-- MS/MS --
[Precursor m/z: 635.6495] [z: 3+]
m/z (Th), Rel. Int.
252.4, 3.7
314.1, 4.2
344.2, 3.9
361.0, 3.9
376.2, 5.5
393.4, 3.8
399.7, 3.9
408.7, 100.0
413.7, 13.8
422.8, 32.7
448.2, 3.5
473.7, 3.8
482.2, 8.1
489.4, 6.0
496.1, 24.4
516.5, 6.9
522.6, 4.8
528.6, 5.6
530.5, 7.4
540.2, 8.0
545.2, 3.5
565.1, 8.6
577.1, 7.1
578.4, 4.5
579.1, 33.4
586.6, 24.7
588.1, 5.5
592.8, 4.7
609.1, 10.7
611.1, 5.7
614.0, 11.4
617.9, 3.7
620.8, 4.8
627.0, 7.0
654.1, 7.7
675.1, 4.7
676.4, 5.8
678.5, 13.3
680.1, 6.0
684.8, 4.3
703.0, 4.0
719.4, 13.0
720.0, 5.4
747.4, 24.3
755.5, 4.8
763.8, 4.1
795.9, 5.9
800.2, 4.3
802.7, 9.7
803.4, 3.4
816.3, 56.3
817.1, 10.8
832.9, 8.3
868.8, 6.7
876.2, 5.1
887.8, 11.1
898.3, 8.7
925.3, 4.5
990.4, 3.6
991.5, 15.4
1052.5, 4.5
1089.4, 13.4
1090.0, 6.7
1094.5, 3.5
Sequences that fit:
* (+229.16)-TFSLS(+79.97)PFPSLASGER	98%
PTMs: a TMT 6/10/11-plex tag on the N-terminus and phosphorylation on S5
Theoretical neutral mass: 1903.9284 Da
Cleavages seen: 7 of 14
Protein: Homeobox protein cut-like 2 (CUX2, O14529)
Taxon: Homo sapiens
Neutral mass: 1903.927 Da
Stretches of unproven order: T1-S3, S5-P6, S9-A11, G13-R15
Identified fragments:
361.0  y3
408.7  y8++
448.2  y4
482.2  y9++
496.1  b7-H3PO4++
565.1  b3
678.5  b4
719.4  y7
747.4  b5-H3PO4
816.3  y8
991.5  b7-H3PO4
1089.4  b7

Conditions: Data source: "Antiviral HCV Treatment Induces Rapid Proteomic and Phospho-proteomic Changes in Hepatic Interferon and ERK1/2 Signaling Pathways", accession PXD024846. Source species: Homo sapiens. MS used: Orbitrap Fusion. Fragments were measured at unit resolution, so match them within 0.5 m/z.